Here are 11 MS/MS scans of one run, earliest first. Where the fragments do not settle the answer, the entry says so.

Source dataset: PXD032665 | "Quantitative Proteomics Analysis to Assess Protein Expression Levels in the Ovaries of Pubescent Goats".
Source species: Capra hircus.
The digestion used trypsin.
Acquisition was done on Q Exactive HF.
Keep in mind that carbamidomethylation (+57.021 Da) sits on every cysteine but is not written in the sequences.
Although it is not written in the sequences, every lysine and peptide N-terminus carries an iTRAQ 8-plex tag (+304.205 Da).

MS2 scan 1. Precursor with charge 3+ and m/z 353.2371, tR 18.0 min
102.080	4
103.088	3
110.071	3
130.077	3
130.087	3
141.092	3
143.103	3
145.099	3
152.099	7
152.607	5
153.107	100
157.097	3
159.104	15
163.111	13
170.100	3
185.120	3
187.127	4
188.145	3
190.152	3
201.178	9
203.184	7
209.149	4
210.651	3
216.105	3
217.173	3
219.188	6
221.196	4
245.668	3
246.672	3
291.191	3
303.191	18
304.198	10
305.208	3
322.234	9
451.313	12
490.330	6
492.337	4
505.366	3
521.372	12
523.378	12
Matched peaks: none made
What it could be: unknown

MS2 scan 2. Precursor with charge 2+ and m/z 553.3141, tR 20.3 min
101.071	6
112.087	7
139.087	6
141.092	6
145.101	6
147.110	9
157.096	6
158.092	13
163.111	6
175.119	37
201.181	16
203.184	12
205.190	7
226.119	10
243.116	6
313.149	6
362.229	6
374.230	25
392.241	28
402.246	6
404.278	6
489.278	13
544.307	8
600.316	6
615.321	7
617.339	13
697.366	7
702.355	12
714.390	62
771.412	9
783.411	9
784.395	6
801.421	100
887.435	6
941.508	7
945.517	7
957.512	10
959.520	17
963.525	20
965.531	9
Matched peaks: 175.119: y1, 489.278: y4, 617.339: y5, 714.390: y6, 392.241: b1, 158.092: y1-NH3, 600.316: y5-NH3, 697.366: y6-NH3, 544.307: parent-H2O^2+, 101.071: imm. Q, 112.087: imm. R-NH3
What it could be:
1) SPQTNVR, probability 75%
2) something else, probability 25%

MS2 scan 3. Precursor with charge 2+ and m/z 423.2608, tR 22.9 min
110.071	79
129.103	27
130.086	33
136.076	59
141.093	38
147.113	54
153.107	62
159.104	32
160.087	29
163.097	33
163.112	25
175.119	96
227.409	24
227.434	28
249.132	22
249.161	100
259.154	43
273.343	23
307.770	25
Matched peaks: none made
What it could be: no peptide assigned

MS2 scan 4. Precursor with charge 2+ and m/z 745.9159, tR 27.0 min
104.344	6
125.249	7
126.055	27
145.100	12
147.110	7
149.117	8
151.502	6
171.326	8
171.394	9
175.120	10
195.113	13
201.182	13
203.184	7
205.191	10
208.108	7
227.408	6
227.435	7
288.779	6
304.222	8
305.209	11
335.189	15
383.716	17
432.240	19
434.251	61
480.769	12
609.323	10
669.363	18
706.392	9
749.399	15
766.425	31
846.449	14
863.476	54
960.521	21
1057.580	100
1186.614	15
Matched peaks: 175.120: y1, 669.363: y6, 335.189: y6^2+, 766.425: y7, 383.716: y7^2+, 863.476: y8, 432.240: y8^2+, 960.521: y9, 480.769: y9^2+, 1057.580: y10, 434.251: b1, 749.399: y7-NH3, 846.449: y8-NH3, 195.113: int(PP)
What it could be:
1) EPPPPPPSVNR, probability 90%
Order taken from the database: P6-N10

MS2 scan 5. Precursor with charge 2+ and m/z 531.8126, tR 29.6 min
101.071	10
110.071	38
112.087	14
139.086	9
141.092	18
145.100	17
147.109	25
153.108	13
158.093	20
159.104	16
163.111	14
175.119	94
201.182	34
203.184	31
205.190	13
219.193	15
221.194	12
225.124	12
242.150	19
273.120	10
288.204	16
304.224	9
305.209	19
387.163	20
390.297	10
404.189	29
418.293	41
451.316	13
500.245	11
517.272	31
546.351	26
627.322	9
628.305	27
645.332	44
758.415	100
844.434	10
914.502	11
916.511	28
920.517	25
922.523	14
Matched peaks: 175.119: y1, 404.189: y4, 517.272: y5, 645.332: y6, 418.293: b1, 546.351: b2, 158.093: y1-NH3, 273.120: y2-NH3, 387.163: y4-NH3, 500.245: y5-NH3, 627.322: y6-H2O, 628.305: y6-NH3, 390.297: a1, 101.071: imm. Q, 112.087: imm. R-NH3
What it could be:
1) IQIGGDR, probability 70%
2) something else, probability 30%

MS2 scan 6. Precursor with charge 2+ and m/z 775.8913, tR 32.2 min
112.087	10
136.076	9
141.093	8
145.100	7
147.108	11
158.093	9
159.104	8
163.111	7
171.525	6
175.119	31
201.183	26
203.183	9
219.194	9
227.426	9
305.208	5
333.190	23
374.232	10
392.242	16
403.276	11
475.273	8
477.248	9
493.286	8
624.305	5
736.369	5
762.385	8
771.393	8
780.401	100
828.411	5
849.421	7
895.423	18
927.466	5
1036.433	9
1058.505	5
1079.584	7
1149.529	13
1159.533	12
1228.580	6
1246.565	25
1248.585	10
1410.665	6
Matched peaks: none made
What it could be: unassigned

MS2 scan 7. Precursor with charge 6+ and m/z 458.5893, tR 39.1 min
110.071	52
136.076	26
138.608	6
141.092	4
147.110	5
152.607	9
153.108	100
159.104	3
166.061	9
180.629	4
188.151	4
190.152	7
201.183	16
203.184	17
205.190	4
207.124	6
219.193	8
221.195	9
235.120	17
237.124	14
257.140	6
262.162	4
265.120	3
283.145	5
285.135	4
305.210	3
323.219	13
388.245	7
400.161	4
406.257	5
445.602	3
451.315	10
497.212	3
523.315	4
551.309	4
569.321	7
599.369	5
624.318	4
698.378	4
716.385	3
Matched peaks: none made
What it could be: no reliable match

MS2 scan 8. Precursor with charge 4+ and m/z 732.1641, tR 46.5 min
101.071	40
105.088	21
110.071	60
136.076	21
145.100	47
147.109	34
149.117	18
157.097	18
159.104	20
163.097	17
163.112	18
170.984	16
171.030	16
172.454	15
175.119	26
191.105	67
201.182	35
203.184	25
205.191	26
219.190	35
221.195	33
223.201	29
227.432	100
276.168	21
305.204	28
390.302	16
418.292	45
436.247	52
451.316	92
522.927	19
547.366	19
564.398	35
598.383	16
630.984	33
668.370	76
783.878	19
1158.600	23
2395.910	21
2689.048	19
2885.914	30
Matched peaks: none made
What it could be: no confident match

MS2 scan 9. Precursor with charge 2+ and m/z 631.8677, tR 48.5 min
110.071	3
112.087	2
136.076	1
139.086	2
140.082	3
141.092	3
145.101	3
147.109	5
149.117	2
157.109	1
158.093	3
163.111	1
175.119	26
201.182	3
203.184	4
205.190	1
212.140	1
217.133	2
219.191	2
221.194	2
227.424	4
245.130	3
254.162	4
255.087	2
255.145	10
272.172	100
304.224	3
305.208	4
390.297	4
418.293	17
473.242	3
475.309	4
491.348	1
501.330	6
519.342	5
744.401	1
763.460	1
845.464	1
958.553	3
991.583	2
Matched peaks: 175.119: y1, 272.172: y2, 744.401: y6, 845.464: y7, 418.293: b1, 519.342: b2, 763.460: b4, 991.583: b6, 157.109: y1-H2O, 158.093: y1-NH3, 254.162: y2-H2O, 255.145: y2-NH3, 501.330: b2-H2O, 390.297: a1, 491.348: a2, 217.133: int(PF-CO), 245.130: int(PF), 473.242: int(PFLD), 112.087: imm. R-NH3
What it could be:
1) LTPFLDPR, probability 60%
2) something else, probability 40%

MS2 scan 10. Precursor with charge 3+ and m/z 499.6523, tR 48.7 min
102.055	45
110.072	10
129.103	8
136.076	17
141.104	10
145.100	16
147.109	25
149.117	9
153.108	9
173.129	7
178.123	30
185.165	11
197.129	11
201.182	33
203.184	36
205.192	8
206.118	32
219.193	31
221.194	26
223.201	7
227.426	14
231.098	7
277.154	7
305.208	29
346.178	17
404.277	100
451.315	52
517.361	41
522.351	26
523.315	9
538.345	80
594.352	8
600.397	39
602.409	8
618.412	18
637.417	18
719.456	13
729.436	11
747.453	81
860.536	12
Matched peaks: 451.315: y1, 538.345: y2, 637.417: y3, 404.277: b1, 517.361: b2, 618.412: b3, 747.453: b4, 860.536: b5, 600.397: b3-H2O, 729.436: b4-H2O, 719.456: a4, 231.098: int(TE), 102.055: imm. E, 305.208: intact tag
What it could be:
1) VLTELVSK, probability 98%
Order taken from the database: none

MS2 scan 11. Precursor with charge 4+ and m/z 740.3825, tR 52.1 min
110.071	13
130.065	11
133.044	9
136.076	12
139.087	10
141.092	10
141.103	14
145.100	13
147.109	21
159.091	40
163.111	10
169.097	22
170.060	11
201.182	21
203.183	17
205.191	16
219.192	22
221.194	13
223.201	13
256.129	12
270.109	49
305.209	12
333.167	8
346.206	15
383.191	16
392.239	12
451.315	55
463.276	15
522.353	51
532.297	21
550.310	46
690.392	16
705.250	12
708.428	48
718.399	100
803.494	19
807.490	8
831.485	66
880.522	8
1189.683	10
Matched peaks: 451.315: y1, 522.353: y2, 708.428: y3, 807.490: y4, 1189.683: y8, 392.239: b1, 463.276: b2, 550.310: b3, 718.399: b5, 831.485: b6, 346.206: y3-NH3^2+, 532.297: b3-H2O, 141.103: int(PA-CO), 169.097: int(PA), 256.129: int(ASP), 270.109: int(PGD), 383.191: int(PGDL), 133.044: imm. C(cam), 159.091: imm. W, 305.209: intact tag
What it could be:
1) SASPAIPASSSCDFSPGDLVWAK, probability 90%
Taxon: Capra hircus
Order taken from the database: P4-A5, P7-S15, P16-L19